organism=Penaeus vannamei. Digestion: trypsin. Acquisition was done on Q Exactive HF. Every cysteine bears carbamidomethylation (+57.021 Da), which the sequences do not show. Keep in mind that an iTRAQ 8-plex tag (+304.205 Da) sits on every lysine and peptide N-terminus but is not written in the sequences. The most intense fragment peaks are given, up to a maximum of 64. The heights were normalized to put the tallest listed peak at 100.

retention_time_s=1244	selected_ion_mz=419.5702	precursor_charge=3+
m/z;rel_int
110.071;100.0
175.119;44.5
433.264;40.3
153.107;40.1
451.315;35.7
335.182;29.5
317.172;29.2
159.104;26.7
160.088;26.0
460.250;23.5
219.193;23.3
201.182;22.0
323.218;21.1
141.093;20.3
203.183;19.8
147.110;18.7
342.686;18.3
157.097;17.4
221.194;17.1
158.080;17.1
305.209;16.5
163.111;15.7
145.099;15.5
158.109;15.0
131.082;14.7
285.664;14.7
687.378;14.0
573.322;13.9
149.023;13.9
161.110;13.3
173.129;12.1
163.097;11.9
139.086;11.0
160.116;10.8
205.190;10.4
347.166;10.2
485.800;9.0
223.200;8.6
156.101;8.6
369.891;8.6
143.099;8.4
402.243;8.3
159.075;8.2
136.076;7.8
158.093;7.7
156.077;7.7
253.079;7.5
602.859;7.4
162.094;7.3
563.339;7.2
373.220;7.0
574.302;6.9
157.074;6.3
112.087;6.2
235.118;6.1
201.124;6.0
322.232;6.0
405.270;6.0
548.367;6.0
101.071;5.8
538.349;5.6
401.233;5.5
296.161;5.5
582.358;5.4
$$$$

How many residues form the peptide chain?
Its length is 8 residues.

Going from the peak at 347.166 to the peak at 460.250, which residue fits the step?
gap=113.084; residue=leucine or isoleucine (L/I); residue mass=113.084

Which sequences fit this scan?
  QHNILGDR (98%)

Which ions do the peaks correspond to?
101.071: immonium Q, 110.071: immonium H, 112.087: immonium R-NH3, 158.093: y1-NH3, 175.119: y1, 285.664: b2++, 335.182: y6-H2O++, 342.686: b3++, 347.166: y3, 405.270: a1, 433.264: b1, 460.250: y4, 687.378: y6

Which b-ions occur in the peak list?
b1, b2 and b3.

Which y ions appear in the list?
y1, y3, y4 and y6.